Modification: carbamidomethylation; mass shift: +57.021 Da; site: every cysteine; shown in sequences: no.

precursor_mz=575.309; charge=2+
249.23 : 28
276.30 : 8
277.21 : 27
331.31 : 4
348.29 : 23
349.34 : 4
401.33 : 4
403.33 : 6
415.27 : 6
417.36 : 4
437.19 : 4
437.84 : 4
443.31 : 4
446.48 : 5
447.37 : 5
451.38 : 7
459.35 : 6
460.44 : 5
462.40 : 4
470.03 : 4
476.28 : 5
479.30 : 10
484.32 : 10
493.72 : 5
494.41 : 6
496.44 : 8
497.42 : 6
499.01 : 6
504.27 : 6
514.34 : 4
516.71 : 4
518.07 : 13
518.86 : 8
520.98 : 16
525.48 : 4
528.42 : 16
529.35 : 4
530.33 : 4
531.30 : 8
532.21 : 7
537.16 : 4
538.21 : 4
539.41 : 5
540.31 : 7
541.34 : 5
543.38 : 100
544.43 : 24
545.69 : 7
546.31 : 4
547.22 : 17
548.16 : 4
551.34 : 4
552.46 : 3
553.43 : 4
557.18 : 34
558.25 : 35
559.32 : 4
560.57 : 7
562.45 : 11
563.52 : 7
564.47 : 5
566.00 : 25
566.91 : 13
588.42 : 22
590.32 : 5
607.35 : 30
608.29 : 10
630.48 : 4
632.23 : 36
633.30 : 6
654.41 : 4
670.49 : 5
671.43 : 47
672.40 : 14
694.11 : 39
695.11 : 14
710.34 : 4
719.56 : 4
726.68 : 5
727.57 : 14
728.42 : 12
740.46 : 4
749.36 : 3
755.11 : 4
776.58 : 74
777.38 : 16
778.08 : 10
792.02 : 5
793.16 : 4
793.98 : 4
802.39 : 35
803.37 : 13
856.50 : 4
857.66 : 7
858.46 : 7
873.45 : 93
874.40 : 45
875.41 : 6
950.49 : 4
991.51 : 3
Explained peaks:
| m/z | ion |
|---|---|
| 276.30 | y2 +TR |
| 543.38 | y5 +PGI |
| 671.43 | y6 +Q |
| 802.39 | y7 +M |
| 873.45 | y8 +A |
| 277.21 | b2 +YL |
| 348.29 | b3 +A |
| 479.30 | b4 +M |
| 607.35 | b5 +Q |
| 654.41 | y6-NH3 |
| 590.32 | b5-NH3 |
| 249.23 | a2 |
| 451.38 | a4 |
| 544.43 | y5 iso1 |
| 608.29 | b5 iso1 |
| 672.40 | y6 iso1 |
| 803.37 | y7 iso1 |
Matches: {"YLAMQPGITR": "almost certain, 99%"}
Modifications: none | Chemical formula: C51H84N14O14S | Bond coverage: 5 of 9 | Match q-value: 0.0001 | Residues the ladder does not order: Y1-L2, P6-I8, T9-R10

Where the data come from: Species sampled: Chlamydomonas reinhardtii. Conditions of this sample: run type: fraction series; material: whole cells; fraction: 50. The digest was prepared with trypsin. Fragmentation type: CID. Fragments were measured at unit resolution, so match them within 0.5 m/z.